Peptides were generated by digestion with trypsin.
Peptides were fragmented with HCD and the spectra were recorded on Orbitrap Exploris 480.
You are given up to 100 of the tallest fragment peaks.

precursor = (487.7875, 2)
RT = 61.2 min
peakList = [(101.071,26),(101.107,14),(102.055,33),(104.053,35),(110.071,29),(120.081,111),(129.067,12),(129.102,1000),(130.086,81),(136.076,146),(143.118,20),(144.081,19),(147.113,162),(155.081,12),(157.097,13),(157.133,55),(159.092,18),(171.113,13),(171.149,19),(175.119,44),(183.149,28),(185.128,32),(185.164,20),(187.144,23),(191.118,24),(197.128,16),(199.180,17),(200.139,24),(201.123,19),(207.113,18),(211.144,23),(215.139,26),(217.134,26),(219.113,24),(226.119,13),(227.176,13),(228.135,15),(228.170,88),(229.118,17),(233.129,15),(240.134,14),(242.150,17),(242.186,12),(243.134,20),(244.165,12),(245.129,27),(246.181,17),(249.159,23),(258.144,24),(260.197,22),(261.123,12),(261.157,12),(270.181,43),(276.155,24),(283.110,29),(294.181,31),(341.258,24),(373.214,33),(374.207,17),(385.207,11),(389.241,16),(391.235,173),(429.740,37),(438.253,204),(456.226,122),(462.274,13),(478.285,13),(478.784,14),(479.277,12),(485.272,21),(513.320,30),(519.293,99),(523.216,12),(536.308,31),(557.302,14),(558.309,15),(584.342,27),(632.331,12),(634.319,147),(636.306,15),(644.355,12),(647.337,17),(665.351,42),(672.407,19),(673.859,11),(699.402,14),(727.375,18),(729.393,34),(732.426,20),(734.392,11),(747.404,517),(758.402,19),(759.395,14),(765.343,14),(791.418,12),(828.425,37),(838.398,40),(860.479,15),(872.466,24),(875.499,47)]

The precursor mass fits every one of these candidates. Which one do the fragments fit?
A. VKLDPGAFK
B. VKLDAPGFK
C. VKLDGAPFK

Answer: C
Matching b and y ions: 10 for A, 10 for B and 13 for C.

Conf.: confident
Peaks accounted for: {"147.113": "y1", "294.181": "y2", "391.235": "y3", "462.274": "y4", "519.293": "y5", "634.319": "y6", "747.404": "y7", "374.207": "y7++", "875.499": "y8", "438.253": "y8++", "228.170": "b2", "341.258": "b3", "584.342": "b6", "129.102": "y1-H2O", "130.086": "y1-NH3", "729.393": "y7-H2O", "429.740": "y8-NH3++", "211.144": "b2-NH3", "478.784": "precursor-H2O++", "479.277": "precursor-NH3++", "226.119": "int. GAP", "101.107": "immonium K", "120.081": "immonium F"}